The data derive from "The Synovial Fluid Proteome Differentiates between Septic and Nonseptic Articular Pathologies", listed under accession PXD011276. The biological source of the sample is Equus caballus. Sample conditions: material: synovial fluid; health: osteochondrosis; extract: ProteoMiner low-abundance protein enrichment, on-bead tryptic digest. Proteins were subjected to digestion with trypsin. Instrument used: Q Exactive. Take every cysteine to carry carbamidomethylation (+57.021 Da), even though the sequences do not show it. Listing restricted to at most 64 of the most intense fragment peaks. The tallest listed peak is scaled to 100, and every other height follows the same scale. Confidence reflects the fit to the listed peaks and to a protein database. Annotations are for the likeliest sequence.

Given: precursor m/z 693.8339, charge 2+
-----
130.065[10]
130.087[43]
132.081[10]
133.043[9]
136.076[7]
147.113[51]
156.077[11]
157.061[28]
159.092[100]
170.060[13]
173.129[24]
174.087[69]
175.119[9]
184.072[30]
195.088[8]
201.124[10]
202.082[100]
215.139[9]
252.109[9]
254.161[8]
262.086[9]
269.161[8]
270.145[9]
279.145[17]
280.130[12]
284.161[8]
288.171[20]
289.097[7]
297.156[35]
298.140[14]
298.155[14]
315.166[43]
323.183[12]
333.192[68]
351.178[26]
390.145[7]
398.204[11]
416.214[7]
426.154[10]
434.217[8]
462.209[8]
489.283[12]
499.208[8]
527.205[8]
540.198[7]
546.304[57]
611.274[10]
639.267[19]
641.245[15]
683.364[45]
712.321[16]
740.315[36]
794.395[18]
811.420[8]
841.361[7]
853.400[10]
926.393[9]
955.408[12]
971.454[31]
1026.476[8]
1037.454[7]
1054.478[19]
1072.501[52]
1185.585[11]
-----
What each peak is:
- 147.11: y1
- 333.19: y2
- 489.28: y4
- 546.30: y5
- 683.36: y6
- 811.42: y7
- 971.45: y8
- 1072.50: y9
- 1185.59: y10
- 202.08: b2
- 315.17: b3
- 416.21: b4
- 841.36: b7
- 955.41: b9
- 1054.48: b10
- 130.09: y1-NH3
- 794.40: y7-NH3
- 184.07: b2-H2O
- 297.16: b3-H2O
- 298.14: b3-NH3
- 398.20: b4-H2O
- 1037.45: b10-NH3
- 174.09: a2
- 1026.48: a10
- 173.13: int SL-CO
- 195.09: int HG
- 201.12: int SL
- 215.14: int LT
- 252.11: int HGG
- 262.09: int TC
- 289.10: int CQ
- 351.18: int HGGV
- 390.15: int TCQ
- 426.15: int CQH
- 527.21: int TCQH
- 133.04: C(cam) immonium
- 159.09: W immonium
Sequence: NSLTCQHGGVWK
Probability correct: 99%
Calculated mass: 1385.6510 Da | Precursor mass error: +1.6 ppm | Bond coverage: 10 of 11 | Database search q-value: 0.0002 | Observed mass: 1385.653 Da | Order taken from the database: N1-S2